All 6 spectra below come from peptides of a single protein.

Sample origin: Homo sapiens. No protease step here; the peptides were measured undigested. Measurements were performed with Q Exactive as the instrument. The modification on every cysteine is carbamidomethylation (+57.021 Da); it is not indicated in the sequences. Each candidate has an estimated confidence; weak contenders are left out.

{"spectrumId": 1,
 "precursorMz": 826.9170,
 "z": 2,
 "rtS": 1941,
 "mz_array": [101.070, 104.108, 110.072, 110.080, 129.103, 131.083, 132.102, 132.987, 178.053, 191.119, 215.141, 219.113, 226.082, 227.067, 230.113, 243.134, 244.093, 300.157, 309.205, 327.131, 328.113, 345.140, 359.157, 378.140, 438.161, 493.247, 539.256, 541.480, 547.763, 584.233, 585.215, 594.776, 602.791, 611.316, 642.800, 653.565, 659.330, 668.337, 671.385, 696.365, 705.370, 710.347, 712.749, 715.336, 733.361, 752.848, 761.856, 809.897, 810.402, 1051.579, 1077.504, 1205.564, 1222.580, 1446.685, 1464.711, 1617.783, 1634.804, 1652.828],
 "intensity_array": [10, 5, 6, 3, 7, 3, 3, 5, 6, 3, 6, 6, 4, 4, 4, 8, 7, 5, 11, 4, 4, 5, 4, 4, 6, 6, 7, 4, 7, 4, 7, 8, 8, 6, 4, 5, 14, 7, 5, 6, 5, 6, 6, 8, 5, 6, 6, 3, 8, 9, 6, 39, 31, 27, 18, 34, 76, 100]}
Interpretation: QDTQEKLNHQLEGL (0.99)
Peak assignments:
  132.102 y1
  696.365 y6
  810.402 y7
  1051.579 y9
  705.370 y12++
  244.093 b2
  345.140 b3
  547.763 b9++
  1222.580 b10
  668.337 b11++
  1464.711 b12
  300.157 y3-H2O
  226.082 b2-H2O
  227.067 b2-NH3
  327.131 b3-H2O
  328.113 b3-NH3
  584.233 b5-H2O
  585.215 b5-NH3
  1077.504 b9-NH3
  539.256 b9-NH3++
  1205.564 b10-NH3
  602.791 b10-H2O++
  659.330 b11-H2O++
  1446.685 b12-H2O
  752.848 b13-NH3++
  101.070 a1
  1652.828 precursor
  215.141 internal LE-CO
  230.113 internal TQ
  243.134 internal LE
  359.157 internal TQE
  110.072 immonium H

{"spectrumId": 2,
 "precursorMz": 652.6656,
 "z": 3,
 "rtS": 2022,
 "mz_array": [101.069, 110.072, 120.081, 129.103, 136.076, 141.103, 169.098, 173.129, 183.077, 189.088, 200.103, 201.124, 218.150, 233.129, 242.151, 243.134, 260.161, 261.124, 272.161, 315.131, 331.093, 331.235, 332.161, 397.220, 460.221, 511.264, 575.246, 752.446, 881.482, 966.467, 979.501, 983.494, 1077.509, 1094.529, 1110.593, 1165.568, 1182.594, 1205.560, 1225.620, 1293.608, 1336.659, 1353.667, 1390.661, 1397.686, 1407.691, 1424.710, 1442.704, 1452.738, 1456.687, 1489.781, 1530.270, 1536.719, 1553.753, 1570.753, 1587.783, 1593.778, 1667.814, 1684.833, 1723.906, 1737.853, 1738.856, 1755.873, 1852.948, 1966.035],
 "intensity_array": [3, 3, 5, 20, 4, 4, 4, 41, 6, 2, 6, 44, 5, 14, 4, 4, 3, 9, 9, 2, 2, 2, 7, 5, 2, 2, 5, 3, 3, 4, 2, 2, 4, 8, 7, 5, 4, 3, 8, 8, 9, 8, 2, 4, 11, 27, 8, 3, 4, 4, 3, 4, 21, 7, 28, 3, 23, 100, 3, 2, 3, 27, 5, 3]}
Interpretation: SLAPYAQDTQEKLNHQL (0.99)
Peak assignments:
  260.161 y2
  397.220 y3
  511.264 y4
  752.446 y6
  881.482 y7
  1110.593 y9
  1225.620 y10
  1353.667 y11
  1424.710 y12
  1587.783 y13
  1684.833 y14
  1755.873 y15
  201.124 b2
  272.161 b3
  242.151 y2-H2O
  243.134 y2-NH3
  1336.659 y11-NH3
  1407.691 y12-NH3
  1570.753 y13-NH3
  1667.814 y14-NH3
  1737.853 y15-H2O
  1738.856 y15-NH3
  173.129 a2
  141.103 internal AP-CO
  169.098 internal AP
  200.103 internal AQ
  233.129 internal PY-CO
  261.124 internal PY
  315.131 internal AQD
  332.161 internal APY
  460.221 internal PYAQ
  575.246 internal PYAQD
  110.072 immonium H
  136.076 immonium Y

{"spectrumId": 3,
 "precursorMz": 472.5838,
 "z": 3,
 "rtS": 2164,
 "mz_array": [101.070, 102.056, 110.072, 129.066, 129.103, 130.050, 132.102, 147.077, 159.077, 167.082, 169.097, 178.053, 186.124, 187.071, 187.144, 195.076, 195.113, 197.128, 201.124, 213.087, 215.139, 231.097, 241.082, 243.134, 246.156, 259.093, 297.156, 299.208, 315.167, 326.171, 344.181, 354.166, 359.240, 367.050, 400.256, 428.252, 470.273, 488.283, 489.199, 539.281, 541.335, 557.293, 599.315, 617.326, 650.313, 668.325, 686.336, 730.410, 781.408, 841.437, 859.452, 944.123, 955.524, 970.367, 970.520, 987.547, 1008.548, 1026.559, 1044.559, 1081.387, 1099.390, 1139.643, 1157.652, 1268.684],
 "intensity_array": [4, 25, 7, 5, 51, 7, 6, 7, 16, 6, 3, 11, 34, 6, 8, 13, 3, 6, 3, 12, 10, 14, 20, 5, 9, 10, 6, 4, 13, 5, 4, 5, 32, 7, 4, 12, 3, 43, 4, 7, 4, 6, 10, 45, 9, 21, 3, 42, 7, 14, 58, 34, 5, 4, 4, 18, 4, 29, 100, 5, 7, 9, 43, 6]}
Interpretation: EEIGKELEELRA (0.99)
Peak assignments:
  246.156 y2
  359.240 y3
  488.283 y4
  617.326 y5
  730.410 y6
  859.452 y7
  987.547 y8
  1044.559 y9
  1157.652 y10
  259.093 b2
  557.293 b5
  686.336 b6
  470.273 y4-H2O
  599.315 y5-H2O
  841.437 y7-H2O
  970.520 y8-NH3
  1026.559 y9-H2O
  1139.643 y10-H2O
  1268.684 y11-H2O
  241.082 b2-H2O
  354.166 b3-H2O
  539.281 b5-H2O
  668.325 b6-H2O
  781.408 b7-H2O
  102.056 a1
  231.097 a2
  344.181 a3
  186.124 internal GK
  215.139 internal EI-CO
  243.134 internal EI
  297.156 internal GKE-H2O
  299.208 internal IGK
  315.167 internal GKE
  428.252 internal EIGK

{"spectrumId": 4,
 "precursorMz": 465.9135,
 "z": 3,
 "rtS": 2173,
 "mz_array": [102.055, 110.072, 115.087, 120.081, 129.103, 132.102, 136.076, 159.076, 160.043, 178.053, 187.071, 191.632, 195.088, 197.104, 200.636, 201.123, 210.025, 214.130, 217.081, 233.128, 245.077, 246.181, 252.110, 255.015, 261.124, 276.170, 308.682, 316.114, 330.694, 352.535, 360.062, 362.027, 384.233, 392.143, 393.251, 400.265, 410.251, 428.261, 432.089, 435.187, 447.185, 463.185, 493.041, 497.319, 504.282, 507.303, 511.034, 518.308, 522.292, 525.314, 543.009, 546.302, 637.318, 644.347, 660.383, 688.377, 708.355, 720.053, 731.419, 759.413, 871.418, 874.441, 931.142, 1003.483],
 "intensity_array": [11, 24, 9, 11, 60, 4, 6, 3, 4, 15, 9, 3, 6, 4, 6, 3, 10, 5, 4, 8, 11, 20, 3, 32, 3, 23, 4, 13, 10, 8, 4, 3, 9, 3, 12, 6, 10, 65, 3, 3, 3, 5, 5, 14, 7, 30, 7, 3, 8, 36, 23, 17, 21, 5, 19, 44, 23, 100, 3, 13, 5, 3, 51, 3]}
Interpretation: GRLTPYADEFKV (0.99)
Peak assignments:
  246.181 y2
  393.251 y3
  522.292 y4
  637.318 y5
  708.355 y6
  871.418 y7
  214.130 b2
  428.261 b4
  525.314 b5
  688.377 b6
  759.413 b7
  874.441 b8
  1003.483 b9
  504.282 y4-H2O
  197.104 b2-NH3
  410.251 b4-H2O
  507.303 b5-H2O
  400.265 a4
  497.319 a5
  660.383 a6
  731.419 a7
  316.114 internal ADE
  392.143 internal DEF
  447.185 internal PYAD
  463.185 internal ADEF
  102.055 immonium E
  120.081 immonium F
  136.076 immonium Y

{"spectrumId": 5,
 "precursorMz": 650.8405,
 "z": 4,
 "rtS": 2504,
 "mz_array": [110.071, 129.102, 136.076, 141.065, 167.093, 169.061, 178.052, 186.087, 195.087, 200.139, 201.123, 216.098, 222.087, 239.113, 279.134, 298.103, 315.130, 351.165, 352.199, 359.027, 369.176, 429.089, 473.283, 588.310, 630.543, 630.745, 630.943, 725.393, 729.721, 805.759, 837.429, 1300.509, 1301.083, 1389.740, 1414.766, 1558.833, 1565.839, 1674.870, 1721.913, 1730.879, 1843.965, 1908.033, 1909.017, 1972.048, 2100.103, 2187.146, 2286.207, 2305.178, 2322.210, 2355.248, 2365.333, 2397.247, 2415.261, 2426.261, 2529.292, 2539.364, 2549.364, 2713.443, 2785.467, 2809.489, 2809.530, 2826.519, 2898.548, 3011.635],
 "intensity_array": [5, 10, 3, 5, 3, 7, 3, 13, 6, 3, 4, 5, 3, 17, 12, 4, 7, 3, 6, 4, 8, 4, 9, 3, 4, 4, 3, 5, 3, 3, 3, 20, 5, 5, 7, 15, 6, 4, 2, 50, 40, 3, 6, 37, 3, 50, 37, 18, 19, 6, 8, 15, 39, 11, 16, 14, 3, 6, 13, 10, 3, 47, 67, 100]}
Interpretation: ANEVSQKIGDNLRELQQRLEPY (0.99)
Peak assignments:
  279.134 y2
  588.310 y9++
  1558.833 y12
  837.429 y13++
  1730.879 y14
  1843.965 y15
  1972.048 y16
  2100.103 y17
  2187.146 y18
  729.721 y18+++
  2286.207 y19
  2415.261 y20
  805.759 y20+++
  2529.292 y21
  186.087 b2
  315.130 b3
  2322.210 b20
  2397.247 y20-H2O
  169.061 b2-NH3
  298.103 b3-NH3
  2305.178 b20-NH3
  216.098 internal SQ
  136.076 immonium Y

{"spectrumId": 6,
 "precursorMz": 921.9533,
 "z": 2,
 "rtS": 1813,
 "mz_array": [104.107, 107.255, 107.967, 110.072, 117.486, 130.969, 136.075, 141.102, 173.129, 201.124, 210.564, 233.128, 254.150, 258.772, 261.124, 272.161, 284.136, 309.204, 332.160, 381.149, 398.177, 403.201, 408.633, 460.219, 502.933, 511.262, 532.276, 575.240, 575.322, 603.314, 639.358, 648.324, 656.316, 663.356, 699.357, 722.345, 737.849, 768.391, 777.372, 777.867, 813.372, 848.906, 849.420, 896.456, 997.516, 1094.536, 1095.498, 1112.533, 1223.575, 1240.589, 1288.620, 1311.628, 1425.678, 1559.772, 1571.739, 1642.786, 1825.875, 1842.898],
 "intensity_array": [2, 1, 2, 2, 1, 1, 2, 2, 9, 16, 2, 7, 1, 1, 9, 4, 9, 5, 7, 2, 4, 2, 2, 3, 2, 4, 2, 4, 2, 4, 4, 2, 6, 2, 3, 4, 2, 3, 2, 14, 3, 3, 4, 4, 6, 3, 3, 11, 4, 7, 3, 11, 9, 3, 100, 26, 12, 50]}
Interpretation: SLAPYAQDTQEKLNHQ (0.99)
Peak assignments:
  284.136 y2
  398.177 y3
  511.262 y4
  639.358 y5
  768.391 y6
  896.456 y7
  997.516 y8
  1112.533 y9
  1240.589 y10
  1311.628 y11
  656.316 y11++
  737.849 y12++
  1571.739 y13
  1642.786 y14
  201.124 b2
  272.161 b3
  532.276 b5
  603.314 b6
  1559.772 b14
  381.149 y3-NH3
  1095.498 y9-NH3
  1223.575 y10-NH3
  777.372 y13-H2O++
  777.867 y13-NH3++
  813.372 y14-NH3++
  254.150 b3-H2O
  173.129 a2
  575.322 a6
  1842.898 precursor
  233.128 internal PY-CO
  261.124 internal PY
  332.160 internal APY
  403.201 internal APYA
  460.219 internal PYAQ
  110.072 immonium H
  136.075 immonium Y

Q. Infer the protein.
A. Apolipoprotein A-IV (APOA4, P06727).

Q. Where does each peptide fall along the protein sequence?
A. EEIGKELEELRA (100-111), ANEVSQKIGDNLRELQQRLEPY (117-138), GRLTPYADEFKV (199-210), SLAPYAQDTQEKLNHQ (222-237), SLAPYAQDTQEKLNHQL (222-238), QDTQEKLNHQLEGL (228-241).

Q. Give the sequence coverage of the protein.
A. Covered residues: 66/396 (17%).